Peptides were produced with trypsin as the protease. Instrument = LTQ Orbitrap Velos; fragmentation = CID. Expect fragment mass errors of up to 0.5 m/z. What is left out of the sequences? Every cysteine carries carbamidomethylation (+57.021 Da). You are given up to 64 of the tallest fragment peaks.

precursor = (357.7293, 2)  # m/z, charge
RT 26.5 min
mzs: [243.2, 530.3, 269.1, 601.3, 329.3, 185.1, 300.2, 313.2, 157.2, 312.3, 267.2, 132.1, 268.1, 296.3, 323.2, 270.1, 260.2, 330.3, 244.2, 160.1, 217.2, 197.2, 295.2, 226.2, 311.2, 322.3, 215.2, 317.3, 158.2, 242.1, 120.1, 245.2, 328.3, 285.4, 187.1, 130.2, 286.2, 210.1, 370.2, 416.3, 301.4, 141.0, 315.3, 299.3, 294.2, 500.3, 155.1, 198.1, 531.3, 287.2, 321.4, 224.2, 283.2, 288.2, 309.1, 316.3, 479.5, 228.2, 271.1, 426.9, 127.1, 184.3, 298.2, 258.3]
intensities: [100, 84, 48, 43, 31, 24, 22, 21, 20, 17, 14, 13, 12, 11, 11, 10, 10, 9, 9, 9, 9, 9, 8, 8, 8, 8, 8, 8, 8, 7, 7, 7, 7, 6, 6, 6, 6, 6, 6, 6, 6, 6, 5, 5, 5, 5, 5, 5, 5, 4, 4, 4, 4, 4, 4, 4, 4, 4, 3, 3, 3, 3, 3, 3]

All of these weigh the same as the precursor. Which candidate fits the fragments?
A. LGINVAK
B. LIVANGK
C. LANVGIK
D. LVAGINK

Candidate C. Match counts for b and y ions: 3 for A, 3 for B, 8 for C and 2 for D.

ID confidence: probable, 95%
What each peak is: y2 at 260.2, y3 at 317.3, y4 at 416.3, y5 at 530.3, y6 at 601.3, b2 at 185.1, y2-H2O at 242.1, y2-NH3 at 243.2, y3-NH3 at 300.2, a2 at 157.2, y5 iso1 at 531.3